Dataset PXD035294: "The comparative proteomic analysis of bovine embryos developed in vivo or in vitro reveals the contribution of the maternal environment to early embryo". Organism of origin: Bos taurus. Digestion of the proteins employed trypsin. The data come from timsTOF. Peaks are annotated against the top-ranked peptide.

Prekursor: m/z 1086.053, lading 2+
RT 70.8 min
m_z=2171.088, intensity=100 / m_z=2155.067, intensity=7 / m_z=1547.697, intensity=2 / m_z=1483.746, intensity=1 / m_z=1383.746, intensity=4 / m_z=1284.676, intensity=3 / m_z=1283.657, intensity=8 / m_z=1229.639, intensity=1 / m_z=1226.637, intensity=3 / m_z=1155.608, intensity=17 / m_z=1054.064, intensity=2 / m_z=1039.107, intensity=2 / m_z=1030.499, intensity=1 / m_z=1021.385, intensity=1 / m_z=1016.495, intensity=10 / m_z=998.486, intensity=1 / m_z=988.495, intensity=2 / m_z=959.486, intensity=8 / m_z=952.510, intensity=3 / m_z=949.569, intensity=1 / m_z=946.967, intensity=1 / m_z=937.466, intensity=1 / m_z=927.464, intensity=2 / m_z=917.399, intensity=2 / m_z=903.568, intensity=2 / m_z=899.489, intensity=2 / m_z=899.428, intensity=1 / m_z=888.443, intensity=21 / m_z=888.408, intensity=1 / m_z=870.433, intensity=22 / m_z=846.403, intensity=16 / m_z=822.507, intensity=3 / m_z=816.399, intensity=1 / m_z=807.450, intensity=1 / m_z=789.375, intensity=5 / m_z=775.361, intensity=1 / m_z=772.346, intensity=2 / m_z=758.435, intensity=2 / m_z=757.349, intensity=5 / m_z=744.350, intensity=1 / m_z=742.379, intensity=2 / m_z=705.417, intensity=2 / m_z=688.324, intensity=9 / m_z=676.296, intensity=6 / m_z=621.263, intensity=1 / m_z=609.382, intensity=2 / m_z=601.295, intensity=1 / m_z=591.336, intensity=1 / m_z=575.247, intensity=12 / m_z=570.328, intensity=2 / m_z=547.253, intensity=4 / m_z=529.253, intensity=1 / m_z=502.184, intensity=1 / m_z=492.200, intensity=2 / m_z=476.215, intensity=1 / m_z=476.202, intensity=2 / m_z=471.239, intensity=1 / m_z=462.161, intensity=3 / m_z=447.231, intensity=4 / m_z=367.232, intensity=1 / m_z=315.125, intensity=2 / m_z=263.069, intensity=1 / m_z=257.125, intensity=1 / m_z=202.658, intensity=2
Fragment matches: 447.231 (y_5) | 676.296 (y_7) | 846.403 (y_9) | 959.486 (y_10) | 1155.608 (y_12) | 1226.637 (y_13) | 1283.657 (y_14) | 742.379 (y_16++) | 575.247 (b_5) | 688.324 (b_6) | 789.375 (b_7) | 888.443 (b_8) | 1016.495 (b_10) | 772.346 (b_7-NH3) | 870.433 (b_8-H2O) | 927.464 (b_9-H2O) | 998.486 (b_10-H2O) | 547.253 (a_5) | 2171.088 (precursor) | 263.069 (int(M(ox)D)) | 315.125 (int(DQA)) | 367.232 (int(PVIG)) | 462.161 (int(M(ox)DQA))
Candidate: IM(ox)DQALTVGAPVIGLNDSGGAR, probability 90%
Mods: oxidation on M2; Formula: C91H155N27O32S; Backbone bonds with an ion: 10 of 21; Precursor neutral mass: 2170.091 Da